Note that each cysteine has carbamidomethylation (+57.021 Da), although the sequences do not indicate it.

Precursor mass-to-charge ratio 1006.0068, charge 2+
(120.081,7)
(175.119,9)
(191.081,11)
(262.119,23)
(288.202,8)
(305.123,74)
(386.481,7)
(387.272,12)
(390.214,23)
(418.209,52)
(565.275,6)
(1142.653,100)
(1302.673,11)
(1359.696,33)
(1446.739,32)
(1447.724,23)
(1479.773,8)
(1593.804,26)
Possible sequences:
1. [Carbamyl]-FNIFSGCPSGQTATIVLR (prob. 0.85)
Explained intensity: 87%
Backbone bonds with an ion: 10 of 17
Order not shown by the fragments: P8-I15
Labelled peaks:
120.081: immonium F
175.119: y1
191.081: b1
288.202: y2
305.123: b2
387.272: y3
390.214: a3
418.209: b3
565.275: b4
1142.653: y11
1302.673: y12
1359.696: y13
1446.739: y14
1593.804: y15

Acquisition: The sample was digested using trypsin. Tandem mass spectra were obtained on Q Exactive.